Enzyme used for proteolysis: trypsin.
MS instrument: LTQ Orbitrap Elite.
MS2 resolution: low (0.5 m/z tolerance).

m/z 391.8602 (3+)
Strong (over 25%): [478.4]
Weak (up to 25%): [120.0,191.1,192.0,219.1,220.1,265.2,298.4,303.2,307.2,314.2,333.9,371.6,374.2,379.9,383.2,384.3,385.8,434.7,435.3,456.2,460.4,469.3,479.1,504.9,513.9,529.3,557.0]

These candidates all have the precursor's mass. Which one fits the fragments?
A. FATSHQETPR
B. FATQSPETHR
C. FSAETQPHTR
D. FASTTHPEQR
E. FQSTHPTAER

D - FASTTHPEQR. For the b and y ions, the match counts are 4 for A, 3 for B, 3 for C, 10 for D and 2 for E.

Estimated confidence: confident, 99%
Peak annotations: 120.0 imm F, 191.1 a2, 219.1 b2, 265.2 y4++, 371.6 b7++, 384.3 y6++, 434.7 y7++, 469.3 y8-H2O++, 478.4 y8++, 504.9 y9-H2O++, 513.9 y9++, 529.3 y4